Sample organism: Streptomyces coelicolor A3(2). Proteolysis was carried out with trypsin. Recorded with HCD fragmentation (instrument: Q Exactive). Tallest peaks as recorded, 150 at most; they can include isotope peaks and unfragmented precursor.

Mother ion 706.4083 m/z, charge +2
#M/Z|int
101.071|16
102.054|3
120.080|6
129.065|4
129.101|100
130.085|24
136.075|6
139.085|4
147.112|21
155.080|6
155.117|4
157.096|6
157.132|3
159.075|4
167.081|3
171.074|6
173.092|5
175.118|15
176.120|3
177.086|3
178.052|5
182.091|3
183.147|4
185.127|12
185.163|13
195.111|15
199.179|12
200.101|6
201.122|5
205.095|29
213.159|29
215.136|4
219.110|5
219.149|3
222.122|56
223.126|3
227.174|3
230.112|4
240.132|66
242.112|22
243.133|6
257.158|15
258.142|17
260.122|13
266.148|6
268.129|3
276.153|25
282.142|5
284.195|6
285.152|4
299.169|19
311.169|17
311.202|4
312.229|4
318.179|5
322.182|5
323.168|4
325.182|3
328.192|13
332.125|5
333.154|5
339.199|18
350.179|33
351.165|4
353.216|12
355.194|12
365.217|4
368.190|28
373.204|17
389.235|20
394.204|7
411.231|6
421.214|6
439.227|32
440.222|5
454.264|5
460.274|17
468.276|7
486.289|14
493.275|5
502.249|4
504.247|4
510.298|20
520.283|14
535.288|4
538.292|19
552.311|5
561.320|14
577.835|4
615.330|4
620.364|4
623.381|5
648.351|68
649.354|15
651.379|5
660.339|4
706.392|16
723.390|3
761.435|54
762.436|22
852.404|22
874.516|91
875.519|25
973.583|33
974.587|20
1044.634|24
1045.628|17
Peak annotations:
147.112: y1
276.153: y2
389.235: y3
460.274: y4
561.320: y5
648.351: y6
761.435: y7
874.516: y8
973.583: y9
1044.634: y10
240.132: b2
368.190: b3
439.227: b4
538.292: b5
651.379: b6
129.101: y1-H2O
130.085: y1-NH3
258.142: y2-H2O
577.835: y11-H2O 2+
222.122: b2-H2O
350.179: b3-H2O
351.165: b3-NH3
421.214: b4-H2O
520.283: b5-H2O
411.231: a4
510.298: a5
623.381: a6
155.080: int TA-H2O
157.132: int AL-CO
173.092: int TA
185.127: int AL
185.163: int VL-CO
199.179: int LI-CO
200.101: int QA
201.122: int IS
213.159: int VL
215.136: int LE-CO
227.174: int LI
242.112: int STA-H2O
243.133: int LE
257.158: int KQ
260.122: int STA
284.195: int AVL
299.169: int QAV
373.204: int ISTA
101.071: immonium Q
102.054: immonium E
223.126: b2-H2O isotope
649.354: y6 isotope
762.436: y7 isotope
875.519: y8 isotope
974.587: y9 isotope
Plausible peptides:
- (pyro)-QKQAVLISTALEK | confident, 99%
Mods: cyclisation to pyroglutamate on the N-terminus
Molecular formula: C63H110N16O20
Theoretical neutral mass: 1410.8082 Da
Intensity explained: 74%
Bond coverage: 11 of 12
Protein match: BldKB, putative ABC transport system lipoprotein (bldKB, Q93IU2)